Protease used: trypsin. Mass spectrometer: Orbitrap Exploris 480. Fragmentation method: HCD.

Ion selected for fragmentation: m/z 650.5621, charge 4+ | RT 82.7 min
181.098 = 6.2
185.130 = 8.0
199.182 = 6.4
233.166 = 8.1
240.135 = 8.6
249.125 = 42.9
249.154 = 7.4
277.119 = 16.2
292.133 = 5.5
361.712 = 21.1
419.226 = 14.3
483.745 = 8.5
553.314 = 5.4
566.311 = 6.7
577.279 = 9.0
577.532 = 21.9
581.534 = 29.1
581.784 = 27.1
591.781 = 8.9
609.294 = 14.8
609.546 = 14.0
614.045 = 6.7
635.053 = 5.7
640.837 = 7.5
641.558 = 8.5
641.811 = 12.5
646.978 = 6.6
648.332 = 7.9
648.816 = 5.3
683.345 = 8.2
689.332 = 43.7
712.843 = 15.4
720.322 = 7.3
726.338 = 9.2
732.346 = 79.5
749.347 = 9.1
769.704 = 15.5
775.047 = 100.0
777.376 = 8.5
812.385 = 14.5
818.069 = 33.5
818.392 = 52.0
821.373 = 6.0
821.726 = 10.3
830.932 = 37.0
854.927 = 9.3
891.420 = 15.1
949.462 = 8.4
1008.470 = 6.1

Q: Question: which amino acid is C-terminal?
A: Arginine [R].

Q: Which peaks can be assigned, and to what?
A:
y4: 566.311
y5^2 +R: 361.712
y6^2 +D: 419.226
y7^2 +E: 483.745
y9^2 +SE: 591.781
y10^2 +L: 648.332
y11^2 +E: 712.843
y12^2 +E: 777.376
y14^2 +PM: 891.420
y16^3 +QR: 689.332
y17^3 +E: 732.346
y18^3 +K: 775.047
y18^4: 581.534
y19^3 +E: 818.069
b2 +FE: 277.119
y7-NH3: 949.462
b16-H2O^2: 1008.470
a2: 249.125
y18^4 isotope: 581.784

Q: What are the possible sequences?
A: FEKEQRPMEELSEEDRFMLR
Reliability: secure, 99%